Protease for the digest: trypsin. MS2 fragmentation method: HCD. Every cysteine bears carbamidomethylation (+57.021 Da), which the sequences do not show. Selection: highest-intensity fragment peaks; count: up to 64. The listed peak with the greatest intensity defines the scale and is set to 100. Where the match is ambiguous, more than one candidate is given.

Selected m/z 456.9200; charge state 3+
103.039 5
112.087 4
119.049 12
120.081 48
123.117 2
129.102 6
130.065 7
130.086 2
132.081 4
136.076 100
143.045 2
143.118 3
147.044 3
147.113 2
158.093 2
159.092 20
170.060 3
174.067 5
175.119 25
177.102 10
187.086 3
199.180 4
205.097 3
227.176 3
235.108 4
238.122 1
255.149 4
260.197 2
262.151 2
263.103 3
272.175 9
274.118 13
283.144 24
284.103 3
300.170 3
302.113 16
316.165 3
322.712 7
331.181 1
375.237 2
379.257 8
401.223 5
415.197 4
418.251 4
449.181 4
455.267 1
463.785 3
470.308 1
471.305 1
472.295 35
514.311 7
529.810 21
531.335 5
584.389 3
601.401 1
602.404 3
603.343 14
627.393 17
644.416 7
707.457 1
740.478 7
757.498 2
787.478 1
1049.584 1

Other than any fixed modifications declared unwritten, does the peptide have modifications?
No, none to report.

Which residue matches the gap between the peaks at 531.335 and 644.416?
The spacing comes out at 113.081. That corresponds to leucine or isoleucine (L/I), residue mass 113.084.

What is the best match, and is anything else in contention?
YFDWILISRR, 99%

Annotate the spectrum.
ion	m/z
imm(R-17)	112.09
imm(F)	120.08
imm(Y)	136.08
y1-17	158.09
imm(W)	159.09
y1	175.12
internal IL-28	199.18
internal IL	227.18
internal FD-28	235.11
internal FD	263.10
internal WI-28	272.18
internal DW-28	274.12
a2	283.14
internal WI	300.17
internal DW	302.11
y5^2	322.71
y6^2	379.26
y3-17	401.22
internal DWI	415.20
y3	418.25
internal FDW	449.18
y7-17^2	463.79
internal LISR	470.31
y7^2	472.30
y4-17	514.31
y8^2	529.81
y4	531.34
y9^2	603.34
y5-17	627.39
y5	644.42
y6-17	740.48
y6	757.50

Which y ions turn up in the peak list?
y1, y3, y4, y5, y6, y7, y8 and y9.